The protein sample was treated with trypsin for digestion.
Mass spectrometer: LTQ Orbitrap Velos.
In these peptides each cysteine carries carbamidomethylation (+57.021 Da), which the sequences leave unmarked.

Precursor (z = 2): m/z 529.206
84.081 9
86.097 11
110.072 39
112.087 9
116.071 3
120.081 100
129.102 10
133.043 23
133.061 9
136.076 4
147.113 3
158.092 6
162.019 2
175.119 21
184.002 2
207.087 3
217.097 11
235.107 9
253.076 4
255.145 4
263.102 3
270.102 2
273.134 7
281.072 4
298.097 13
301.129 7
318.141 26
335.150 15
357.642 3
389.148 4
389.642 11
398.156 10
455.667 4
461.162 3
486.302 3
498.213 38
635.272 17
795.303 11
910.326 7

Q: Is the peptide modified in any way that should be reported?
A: No, nothing to report.

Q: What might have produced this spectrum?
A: FDCHYCR (strong)

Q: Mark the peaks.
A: imm. H = 110.07; imm. R-NH3 = 112.09; imm. F = 120.08; imm. C(cam) = 133.04; imm. Y = 136.08; y1-NH3 = 158.09; y1 = 175.12; a2 = 235.11; b2 = 263.10; int(CH-CO) = 270.10; int(HY-CO) = 273.13; int(CH) = 298.10; int(HY) = 301.13; y4^2+ = 318.14; y2 = 335.15; y5-NH3^2+ = 389.64; y5^2+ = 398.16; y6^2+ = 455.67; int(CHY) = 461.16; y3 = 498.21; y4 = 635.27; y5 = 795.30; y6 = 910.33

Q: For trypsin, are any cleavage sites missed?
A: None present.

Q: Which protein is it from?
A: Four and a half LIM domains protein 1 (FHL1, Q13642), residues 5 to 11.